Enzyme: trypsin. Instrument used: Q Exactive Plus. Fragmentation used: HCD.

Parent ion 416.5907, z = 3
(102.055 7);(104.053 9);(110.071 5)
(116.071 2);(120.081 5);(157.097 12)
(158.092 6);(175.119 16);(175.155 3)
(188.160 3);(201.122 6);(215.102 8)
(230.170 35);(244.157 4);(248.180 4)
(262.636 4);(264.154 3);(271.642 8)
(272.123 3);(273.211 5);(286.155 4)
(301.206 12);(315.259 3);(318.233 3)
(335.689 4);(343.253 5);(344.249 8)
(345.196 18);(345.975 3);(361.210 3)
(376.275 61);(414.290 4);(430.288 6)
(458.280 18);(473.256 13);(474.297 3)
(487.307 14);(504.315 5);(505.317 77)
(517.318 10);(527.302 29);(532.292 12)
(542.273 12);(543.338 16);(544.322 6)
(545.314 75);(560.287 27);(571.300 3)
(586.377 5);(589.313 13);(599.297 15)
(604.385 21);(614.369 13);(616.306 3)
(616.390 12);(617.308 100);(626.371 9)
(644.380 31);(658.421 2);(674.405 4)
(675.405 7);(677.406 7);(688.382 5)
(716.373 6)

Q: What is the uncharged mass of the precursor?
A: In daltons, 1246.750, from (m/z − 1.00728) × 3.

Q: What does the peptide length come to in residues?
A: Its length is 7 residues.

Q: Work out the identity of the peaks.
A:
m/z 376.275: y1
m/z 505.317: y2
m/z 604.385: y3
m/z 345.196: b1
m/z 458.280: b2
m/z 545.314: b3
m/z 644.380: b4
m/z 487.307: y2-H2O
m/z 244.157: y2-H2O++
m/z 586.377: y3-H2O
m/z 527.302: b3-H2O
m/z 626.371: b4-H2O
m/z 430.288: a2
m/z 517.318: a3
m/z 201.122: internal LS
m/z 102.055: imm E
m/z 230.170: cleaved tag

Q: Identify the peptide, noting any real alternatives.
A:
1. [TMT6plex]-DLSVVEK[TMT6plex] - 0.99

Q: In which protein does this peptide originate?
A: AMP-dependent synthetase (EKJ_04070, A0A3T1CF03), residues 551 to 557; it is shared, with other genes numbering 1.

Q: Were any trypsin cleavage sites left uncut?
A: None.